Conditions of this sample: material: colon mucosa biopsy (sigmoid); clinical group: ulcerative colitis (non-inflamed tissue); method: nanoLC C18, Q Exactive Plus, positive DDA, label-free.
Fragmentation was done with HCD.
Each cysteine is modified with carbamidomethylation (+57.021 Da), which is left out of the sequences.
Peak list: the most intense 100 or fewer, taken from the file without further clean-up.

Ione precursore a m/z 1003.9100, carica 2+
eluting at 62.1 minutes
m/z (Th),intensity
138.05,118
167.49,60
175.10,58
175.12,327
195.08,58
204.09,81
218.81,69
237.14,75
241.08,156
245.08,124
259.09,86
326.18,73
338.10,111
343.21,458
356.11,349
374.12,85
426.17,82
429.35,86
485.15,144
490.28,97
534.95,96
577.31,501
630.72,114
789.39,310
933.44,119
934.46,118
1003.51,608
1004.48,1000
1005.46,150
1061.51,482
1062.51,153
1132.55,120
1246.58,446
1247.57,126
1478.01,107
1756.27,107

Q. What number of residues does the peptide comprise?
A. Peptide length = 20 residues.

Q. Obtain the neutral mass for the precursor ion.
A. M = (m/z − 1.00728) × 2 = 2005.805 Da.

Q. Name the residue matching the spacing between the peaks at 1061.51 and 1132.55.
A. Measured gap 71.04 versus residue mass 71.04: a match to alanine (A).

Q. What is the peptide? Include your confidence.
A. EEDEEEGGAGAGSPDSFPAR, probability 99%

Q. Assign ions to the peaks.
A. 175.12 -> y1, 241.08 -> b2-H2O, 245.08 -> internal ED, 259.09 -> b2, 326.18 -> y3-NH3, 343.21 -> y3, 356.11 -> b3-H2O, 374.12 -> b3, 485.15 -> b4-H2O, 490.28 -> y4, 577.31 -> y5, 789.39 -> y7, 933.44 -> y9, 1061.51 -> y11, 1062.51 -> y11 13C, 1132.55 -> y12, 1246.58 -> y14

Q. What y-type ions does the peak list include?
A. y1, y3, y4, y5, y7, y9, y11, y12 and y14.

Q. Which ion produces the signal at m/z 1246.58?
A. The identity of the m/z 1246.58 peak is y14: the last 14 residues (GGAGAGSPDSFPAR), charge 1+.

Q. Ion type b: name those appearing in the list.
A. b2 and b3.